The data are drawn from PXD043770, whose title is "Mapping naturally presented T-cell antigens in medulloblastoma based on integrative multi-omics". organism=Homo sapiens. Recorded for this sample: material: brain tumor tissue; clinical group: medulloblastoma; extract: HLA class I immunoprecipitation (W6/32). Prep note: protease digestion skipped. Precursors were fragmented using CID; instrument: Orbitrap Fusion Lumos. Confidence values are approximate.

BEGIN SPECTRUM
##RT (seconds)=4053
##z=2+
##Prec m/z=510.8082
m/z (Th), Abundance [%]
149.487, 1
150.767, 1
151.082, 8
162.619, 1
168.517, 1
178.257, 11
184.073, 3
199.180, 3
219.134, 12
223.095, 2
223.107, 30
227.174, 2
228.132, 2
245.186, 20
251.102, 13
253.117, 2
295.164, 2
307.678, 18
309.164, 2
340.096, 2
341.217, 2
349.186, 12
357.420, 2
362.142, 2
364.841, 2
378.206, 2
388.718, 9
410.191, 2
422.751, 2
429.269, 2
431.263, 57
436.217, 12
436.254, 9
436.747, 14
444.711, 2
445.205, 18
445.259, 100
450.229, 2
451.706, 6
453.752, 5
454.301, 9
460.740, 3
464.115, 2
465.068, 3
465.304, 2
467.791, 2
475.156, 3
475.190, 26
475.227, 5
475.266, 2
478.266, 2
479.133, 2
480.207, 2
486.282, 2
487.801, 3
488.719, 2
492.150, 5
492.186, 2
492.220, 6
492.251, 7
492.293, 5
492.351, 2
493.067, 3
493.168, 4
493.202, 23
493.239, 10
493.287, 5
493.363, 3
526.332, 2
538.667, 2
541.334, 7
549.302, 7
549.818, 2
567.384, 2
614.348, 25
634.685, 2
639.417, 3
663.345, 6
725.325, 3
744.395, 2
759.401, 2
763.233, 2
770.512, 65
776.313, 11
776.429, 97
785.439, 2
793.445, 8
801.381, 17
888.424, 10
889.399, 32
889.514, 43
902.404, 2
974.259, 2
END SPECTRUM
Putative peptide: SYGKINILL - almost certain, 99%
Molecular formula: C48H81N11O13
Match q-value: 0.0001
Protein: Activating signal cointegrator 1 complex subunit 3 (ASCC3, Q8N3C0)
Measured neutral mass: 1019.602 Da
Order taken from the database: S1-Y2, G3-K4
Peaks accounted for: a2 at 223.11; y2-H2O at 227.17; internal IN at 228.13; y2 at 245.19; b2 at 251.10; internal INI at 341.22; internal YGK at 349.19; b7 2+ at 388.72; b4 at 436.22; b8-H2O 2+ at 436.25; b8-NH3 2+ at 436.75; b8 2+ at 445.26; y4-H2O at 454.30; b5 at 549.30; b6 at 663.35; b7-NH3 at 759.40; y7 at 770.51; b7 at 776.43; b8 at 889.51